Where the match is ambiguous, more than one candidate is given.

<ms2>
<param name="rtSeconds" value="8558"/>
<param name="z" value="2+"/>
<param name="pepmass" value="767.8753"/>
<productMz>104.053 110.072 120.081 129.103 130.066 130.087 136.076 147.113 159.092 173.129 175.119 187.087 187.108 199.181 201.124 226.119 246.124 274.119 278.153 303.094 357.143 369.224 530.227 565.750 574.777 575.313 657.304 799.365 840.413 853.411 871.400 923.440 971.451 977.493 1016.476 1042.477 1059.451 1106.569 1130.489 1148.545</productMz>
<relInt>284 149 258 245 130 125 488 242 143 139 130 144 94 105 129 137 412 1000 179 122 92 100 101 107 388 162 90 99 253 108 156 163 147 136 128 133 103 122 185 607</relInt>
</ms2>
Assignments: b2 = 274.119 | y10 = 1148.545 | a2 = 246.124 | y10++ = 574.777 | imm M = 104.053 | y1-H2O = 129.103 | y1 = 147.113 | y2 = 278.153 | y8 = 923.440 | imm W = 159.092 | int PQ = 226.119 | y1-NH3 = 130.087 | int PQNCTL = 657.304
Potential peptides: {"SWLPQNCTLVDMK": "high"}
Chemical formula: C67H107N17O20S2; Precursor error: +2.7 ppm; Backbone bonds with an ion: 5 of 12; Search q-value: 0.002; Protein match: Bifunctional phosphoribosylaminoimidazole carboxylase/phosphoribosylaminoimidazole succinocarboxamide synthetase (PAICS, P22234); Location: 179-191; Taxon: Homo sapiens; Measured neutral mass: 1533.736 Da; Stretches of unproven order: S1-W2, P4-Q5, N6-D11

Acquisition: The sample was taken from Homo sapiens. Sample conditions: material: brain tissue; clinical group: idiopathic Parkinson's disease. Enzyme used for proteolysis: trypsin. Measured on Q Exactive HF (HCD).